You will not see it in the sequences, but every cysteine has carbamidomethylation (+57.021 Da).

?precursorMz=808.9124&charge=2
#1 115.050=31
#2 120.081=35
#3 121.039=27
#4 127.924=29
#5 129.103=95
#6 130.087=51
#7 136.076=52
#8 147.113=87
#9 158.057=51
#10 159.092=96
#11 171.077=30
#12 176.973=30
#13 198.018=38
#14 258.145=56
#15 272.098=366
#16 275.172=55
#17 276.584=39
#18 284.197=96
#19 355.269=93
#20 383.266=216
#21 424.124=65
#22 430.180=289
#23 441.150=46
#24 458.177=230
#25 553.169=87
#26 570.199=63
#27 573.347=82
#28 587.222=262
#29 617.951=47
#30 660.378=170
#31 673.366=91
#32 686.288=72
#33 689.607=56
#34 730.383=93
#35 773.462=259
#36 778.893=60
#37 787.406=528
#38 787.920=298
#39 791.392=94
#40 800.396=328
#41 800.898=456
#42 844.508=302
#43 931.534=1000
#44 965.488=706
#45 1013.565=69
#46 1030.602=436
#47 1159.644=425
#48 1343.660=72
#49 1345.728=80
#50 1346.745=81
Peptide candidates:
#1 [+43.0058]-NNWEVSALSRAAQK, probability 99%
PTMs: carbamylation on the N-terminus; Molecular formula: C68H109N23O23; Theoretical neutral mass: 1615.8067 Da; Bonds covered: 11 of 13; Taxon: Homo sapiens; Measured neutral mass: 1615.810 Da
Ion assignments: y1-H2O (129.103), y1-NH3 (130.087), y1 (147.113), b1 (158.057), imm. W (159.092), y2-NH3 (258.145), b2 (272.098), y2 (275.172), a3 (430.180), b3-NH3 (441.150), b3 (458.177), b4-NH3 (570.199), y5 (573.347), b4 (587.222), y6 (660.378), y12++ (673.366), b5 (686.288), y13++ (730.383), y7 (773.462), precursor-NH3++ (800.396), precursor-NH3++ iso1 (800.898), y8 (844.508), y9 (931.534), y10-NH3 (1013.565), y10 (1030.602), y11 (1159.644), y12 (1345.728)

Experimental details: Sample organism: Homo sapiens. Conditions of this sample: strain: U2OS; treatment: hydroxyurea; time: 2 h; extract: His10-SUMO-2 conjugate purification (denaturing). Protein digestion was performed with trypsin. Precursor fragmentation: HCD.